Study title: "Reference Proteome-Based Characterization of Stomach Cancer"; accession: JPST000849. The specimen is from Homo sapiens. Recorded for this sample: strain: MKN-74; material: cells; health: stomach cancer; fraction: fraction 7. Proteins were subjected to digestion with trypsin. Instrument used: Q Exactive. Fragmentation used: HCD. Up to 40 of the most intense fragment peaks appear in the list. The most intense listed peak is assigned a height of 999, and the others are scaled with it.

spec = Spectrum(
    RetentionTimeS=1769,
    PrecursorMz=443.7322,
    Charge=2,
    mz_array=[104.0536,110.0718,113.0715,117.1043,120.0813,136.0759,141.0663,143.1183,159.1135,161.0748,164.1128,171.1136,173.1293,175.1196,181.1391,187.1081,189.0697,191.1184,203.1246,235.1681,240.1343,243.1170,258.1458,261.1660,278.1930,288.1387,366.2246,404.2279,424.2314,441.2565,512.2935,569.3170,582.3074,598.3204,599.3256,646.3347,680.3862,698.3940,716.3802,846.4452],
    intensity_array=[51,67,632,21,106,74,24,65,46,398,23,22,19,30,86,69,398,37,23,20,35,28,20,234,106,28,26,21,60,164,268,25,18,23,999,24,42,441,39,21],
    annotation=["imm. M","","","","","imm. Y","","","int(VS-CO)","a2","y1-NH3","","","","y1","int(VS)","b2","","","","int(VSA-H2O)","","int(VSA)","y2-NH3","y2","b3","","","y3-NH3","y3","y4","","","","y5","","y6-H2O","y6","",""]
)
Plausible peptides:
1. GMVSAYPR[Label:13C(6)] | 99%
Modified residues: a heavy SILAC label on R8
Elemental formula: C32[13C]6H61N11O11S
Calculated monoisotopic mass: 885.4474 Da
Precursor mass error: +2.8 ppm
Intensity explained: 73%
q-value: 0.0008
Protein: DNA replication licensing factor MCM4 (MCM4, P33991)
Precursor neutral mass: 885.450 Da
Residues the ladder does not order: G1-M2